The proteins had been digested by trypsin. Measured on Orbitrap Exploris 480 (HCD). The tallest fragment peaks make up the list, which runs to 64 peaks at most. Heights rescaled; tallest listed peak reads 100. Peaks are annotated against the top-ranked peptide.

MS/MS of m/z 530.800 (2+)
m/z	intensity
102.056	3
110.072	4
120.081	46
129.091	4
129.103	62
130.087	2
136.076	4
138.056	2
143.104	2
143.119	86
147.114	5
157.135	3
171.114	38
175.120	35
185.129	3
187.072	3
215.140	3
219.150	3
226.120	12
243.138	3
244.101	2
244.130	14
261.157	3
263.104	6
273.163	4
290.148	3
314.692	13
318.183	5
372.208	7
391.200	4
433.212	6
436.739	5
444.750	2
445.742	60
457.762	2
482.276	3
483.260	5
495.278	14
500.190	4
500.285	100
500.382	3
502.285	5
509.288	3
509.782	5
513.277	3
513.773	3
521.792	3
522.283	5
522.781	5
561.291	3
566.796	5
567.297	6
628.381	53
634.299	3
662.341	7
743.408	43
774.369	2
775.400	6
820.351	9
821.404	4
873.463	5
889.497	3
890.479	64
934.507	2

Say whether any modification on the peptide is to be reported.
The answer is no.

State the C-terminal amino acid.
Arginine (R)

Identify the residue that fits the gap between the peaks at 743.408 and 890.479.
A gap of 147.071 fits phenylalanine (F), residue mass 147.068.

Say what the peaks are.
175.120 -> y1 +R, 290.148 -> y2 +D, 500.285 -> y4 +PI, 628.381 -> y5 +K, 314.692 -> y5++, 743.408 -> y6 +D, 372.208 -> y6++, 890.479 -> y7 +F, 445.742 -> y7++, 495.278 -> y8++ +V, 171.114 -> b2 +AV, 318.183 -> b3 +F, 433.212 -> b4 +D, 482.276 -> y4-H2O, 483.260 -> y4-NH3, 436.739 -> y7-H2O++, 143.119 -> a2, 521.792 -> p-H2O++, 522.283 -> p-NH3++, 244.130 -> internal-DK, 263.104 -> internal-FD, 391.200 -> internal-FDK, 120.081 -> Imm-F, 522.781 -> p-NH3++ isotope

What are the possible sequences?
AVFDKPIDR
Confidence: 90%
Close rivals: none in contention

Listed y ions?
y1, y2, y4, y5, y6, y7 and y8.

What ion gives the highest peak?
Assignment for m/z 500.285: y4, i.e. the last 4 residues (PIDR), charge 1+.

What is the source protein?
Response regulatory domain-containing protein (C3Y92_14660, A0A4P6HSM7, Solidesulfovibrio carbinolicus), residues 95 to 103.

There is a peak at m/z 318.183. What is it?
The peak at m/z 318.183 belongs to b3, i.e. the first 3 residues (AVF), charge 1+.